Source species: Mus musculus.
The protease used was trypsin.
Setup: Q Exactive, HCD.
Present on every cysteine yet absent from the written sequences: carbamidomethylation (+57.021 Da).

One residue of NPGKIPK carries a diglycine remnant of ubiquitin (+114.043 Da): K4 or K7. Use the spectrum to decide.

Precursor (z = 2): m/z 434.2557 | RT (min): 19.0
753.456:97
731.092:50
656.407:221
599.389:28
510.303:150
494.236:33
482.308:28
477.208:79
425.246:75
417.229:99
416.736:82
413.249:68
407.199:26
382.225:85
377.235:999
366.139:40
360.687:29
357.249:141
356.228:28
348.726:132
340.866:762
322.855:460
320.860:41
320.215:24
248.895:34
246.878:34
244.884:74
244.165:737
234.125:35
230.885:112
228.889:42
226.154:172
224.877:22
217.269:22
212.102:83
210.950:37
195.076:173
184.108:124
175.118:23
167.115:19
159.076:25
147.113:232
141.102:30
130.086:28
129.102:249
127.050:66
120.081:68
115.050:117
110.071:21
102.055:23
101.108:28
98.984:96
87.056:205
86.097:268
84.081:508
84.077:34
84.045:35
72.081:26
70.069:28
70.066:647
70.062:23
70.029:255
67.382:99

With the modification at K4, the peptide reads NPGK(+114.04)IPK. The site that agrees with y1 at 147.113, y2 at 244.165 and y3 at 357.249 is K4 and not K7.

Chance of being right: 99%
Peak annotations: 70.066 imm P, 84.081 imm K-NH3, 86.097 imm L/I, 87.056 a1, 101.108 imm K, 129.102 y1-H2O, 130.086 y1-NH3, 147.113 y1, 184.108 a2, 195.076 b2-NH3, 212.102 b2, 226.154 y2-H2O, 244.165 y2, 356.228 K(+114.04)I internal, 357.249 y3, 377.235 y6 2+, 413.249 GK(+114.04)I internal, 425.246 precursor-H2O 2+, 494.236 b4-NH3, 510.303 PGK(+114.04)I internal, 599.389 y4, 656.407 y5, 753.456 y6